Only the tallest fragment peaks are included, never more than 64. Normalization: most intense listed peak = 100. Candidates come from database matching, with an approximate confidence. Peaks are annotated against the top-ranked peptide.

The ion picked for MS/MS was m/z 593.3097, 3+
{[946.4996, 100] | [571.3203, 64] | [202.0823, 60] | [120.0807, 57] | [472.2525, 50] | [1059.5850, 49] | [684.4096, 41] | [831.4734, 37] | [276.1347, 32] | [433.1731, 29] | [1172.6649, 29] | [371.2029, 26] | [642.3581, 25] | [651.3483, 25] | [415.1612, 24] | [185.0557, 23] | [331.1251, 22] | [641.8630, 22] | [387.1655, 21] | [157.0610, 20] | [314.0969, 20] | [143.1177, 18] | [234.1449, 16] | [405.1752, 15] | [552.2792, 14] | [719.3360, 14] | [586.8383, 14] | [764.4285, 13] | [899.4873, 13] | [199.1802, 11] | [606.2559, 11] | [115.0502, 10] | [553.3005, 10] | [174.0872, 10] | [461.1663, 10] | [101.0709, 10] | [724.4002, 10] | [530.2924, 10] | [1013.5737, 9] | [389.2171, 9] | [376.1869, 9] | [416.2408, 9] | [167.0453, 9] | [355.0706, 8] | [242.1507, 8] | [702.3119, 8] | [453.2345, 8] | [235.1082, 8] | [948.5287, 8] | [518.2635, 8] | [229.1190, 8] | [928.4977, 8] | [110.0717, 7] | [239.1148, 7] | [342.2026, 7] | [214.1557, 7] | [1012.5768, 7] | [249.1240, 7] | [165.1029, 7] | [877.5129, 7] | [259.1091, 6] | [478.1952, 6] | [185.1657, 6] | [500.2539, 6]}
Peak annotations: y2+ = 234.1449, y3+ = 371.2029, y4+ = 472.2525, y5+ = 571.3203, y6+ = 684.4096, y7+ = 831.4734, y7++ = 416.2408, y8+ = 946.4996, y9+ = 1059.5850, y9++ = 530.2924, y10+ = 1172.6649, y10++ = 586.8383, y12++ = 724.4002, b2+ = 202.0823, b3+ = 331.1251, b4+ = 478.1952, b5+ = 606.2559, b6+ = 719.3360, y8-H2O+ = 928.4977, y11-H2O++ = 641.8630, y11-NH3++ = 642.3581, b2-NH3+ = 185.0557, b3-NH3+ = 314.0969, b4-NH3+ = 461.1663, b6-NH3+ = 702.3119, a2+ = 174.0872, internal QL-CO = 214.1557, internal ID = 229.1190, internal TH = 239.1148, internal QL = 242.1507, internal FQ = 276.1347, internal LID = 342.2026, internal IDF = 376.1869, internal EFQ-H2O = 387.1655, internal FQL = 389.2171, internal EFQ = 405.1752, internal EFQL = 518.2635, Q immonium = 101.0709, H immonium = 110.0717, F immonium = 120.0807
Assignment: SNEFQLIDFLVTHSK, 99%
Modified residues: none | Molecular formula: C81H124N20O25 | Monoisotopic mass: 1776.9046 Da | Precursor error: +1.5 ppm | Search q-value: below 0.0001 | Precursor neutral mass: 1776.907 Da | Order not shown by the fragments: S1-N2, S14-K15
Probable co-eluting peptide: GIDTEKAIALIVNGFSK/3 at m/z 592.67, with y5+ = 552.2792, y6+ = 651.3483, y7+ = 764.4285, y8+ = 877.5129, b9+ = 899.4873

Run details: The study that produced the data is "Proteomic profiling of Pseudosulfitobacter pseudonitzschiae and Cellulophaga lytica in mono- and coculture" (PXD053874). Organisms in this study: Cellulophaga lytica and Pseudosulfitobacter pseudonitzschiae. Conditions of this sample: material: cells from agar colonies; medium: RMAR agar (1.2% agar). Protease for the digest: trypsin. Fragmentation: HCD; instrument: Orbitrap Exploris 480.